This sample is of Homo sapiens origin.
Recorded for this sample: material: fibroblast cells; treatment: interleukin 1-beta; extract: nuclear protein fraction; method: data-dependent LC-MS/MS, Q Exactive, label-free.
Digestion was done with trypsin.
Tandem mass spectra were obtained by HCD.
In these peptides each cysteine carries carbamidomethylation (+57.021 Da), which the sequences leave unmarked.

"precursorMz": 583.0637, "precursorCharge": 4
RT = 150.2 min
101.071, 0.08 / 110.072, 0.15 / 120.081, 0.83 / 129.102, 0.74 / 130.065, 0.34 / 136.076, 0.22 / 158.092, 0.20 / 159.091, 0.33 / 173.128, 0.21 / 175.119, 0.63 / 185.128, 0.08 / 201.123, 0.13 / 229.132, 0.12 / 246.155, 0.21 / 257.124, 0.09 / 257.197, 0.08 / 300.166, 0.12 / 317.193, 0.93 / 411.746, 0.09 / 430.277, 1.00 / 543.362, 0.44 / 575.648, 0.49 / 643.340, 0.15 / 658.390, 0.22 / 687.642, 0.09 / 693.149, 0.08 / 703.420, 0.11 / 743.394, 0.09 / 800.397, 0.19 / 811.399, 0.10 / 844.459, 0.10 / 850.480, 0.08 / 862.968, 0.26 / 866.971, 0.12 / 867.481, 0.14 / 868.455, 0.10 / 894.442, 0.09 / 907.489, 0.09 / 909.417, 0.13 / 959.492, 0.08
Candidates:
- KKLGEFFQTKYDWDLLAAR (99%)
Molecular formula: C110H165N27O29; Mass error: -0.4 ppm; Organism: Homo sapiens; Neutral mass: 2328.226 Da; Residues the ladder does not order: L3-F6, Q8-Y11
Assignments:
175.119	y1
246.155	y2
317.193	y3
430.277	y4
543.362	y5
658.390	y6
844.459	y7
959.492	y8
257.197	b2
129.102	b2(2+)
703.420	b6
850.480	b7
743.394	b12(2+)
158.092	y1-NH3
229.132	y2-NH3
300.166	y3-NH3
185.128	internal-LA
101.071	imm(Q)
120.081	imm(F)
136.076	imm(Y)
159.091	imm(W)